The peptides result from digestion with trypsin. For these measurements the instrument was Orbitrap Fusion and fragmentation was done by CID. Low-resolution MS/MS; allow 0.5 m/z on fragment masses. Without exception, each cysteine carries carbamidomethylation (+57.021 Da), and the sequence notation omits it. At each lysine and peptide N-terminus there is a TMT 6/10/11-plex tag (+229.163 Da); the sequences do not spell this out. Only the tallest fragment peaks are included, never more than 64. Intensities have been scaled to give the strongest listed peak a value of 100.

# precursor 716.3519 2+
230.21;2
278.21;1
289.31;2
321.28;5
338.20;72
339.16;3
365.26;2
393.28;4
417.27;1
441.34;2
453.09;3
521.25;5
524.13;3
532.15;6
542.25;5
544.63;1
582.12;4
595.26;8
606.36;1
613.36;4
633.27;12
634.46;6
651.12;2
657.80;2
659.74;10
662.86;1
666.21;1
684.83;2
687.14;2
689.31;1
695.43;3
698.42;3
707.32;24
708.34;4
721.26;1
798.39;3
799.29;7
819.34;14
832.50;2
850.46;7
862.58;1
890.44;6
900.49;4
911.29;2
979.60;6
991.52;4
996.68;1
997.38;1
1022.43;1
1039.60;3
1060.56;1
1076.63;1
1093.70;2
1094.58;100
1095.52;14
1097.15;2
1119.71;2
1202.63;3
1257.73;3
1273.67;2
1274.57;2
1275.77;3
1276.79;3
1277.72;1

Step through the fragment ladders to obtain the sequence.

With a charge of 2+, the precursor at m/z 716.3519 amounts to 1430.689 Da as a neutral molecule.

With water plus a proton (19.018) as the starting point, the y ladder from the C-terminus reads:
y2 338.20: +319.18 = a gap (could be R + Y, in either order)
y? 798.39: +460.19 = a gap (residues unknown)
y? 1039.60: +241.21 = a gap (could be L/I + Q, in either order)
From the last y ion to the whole peptide (MH+): 392.10 = Y with the terminal +229.16

b ladder from the N-terminus, baseline proton = 1.007:
b1 393.28: +392.27 = Y with the terminal +229.16
b2 521.25: +127.97 = Q
b3 634.46: +113.21 = L/I
b5 850.46: +216.00 = a gap (could be D + T, or E + S, in either order)
b6 979.60: +129.14 = E
b7 1094.58: +114.98 = D
b8 1257.73: +163.15 = Y
What remains between the final b ion and the whole peptide (MH+, less water)? 155.96 = R

The steps fix YQL{216.00}EDYR, where a mass stands for residues that they leave open. L stands for leucine or isoleucine, which have the same mass.

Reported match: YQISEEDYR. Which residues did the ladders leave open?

SE accounts for the 216.00 gap (calc. 216.075).
Total: 1430.688 Da calculated, 1430.689 Da from the precursor.

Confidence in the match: 99%
Marked peaks:
321.28  y2-NH3
338.20  y2
393.28  b1
521.25  b2
634.46  b3
707.32  precursor-H2O 2+
798.39  y6
850.46  b5
979.60  b6
1039.60  y8
1094.58  b7
1095.52  b7 13C
1257.73  b8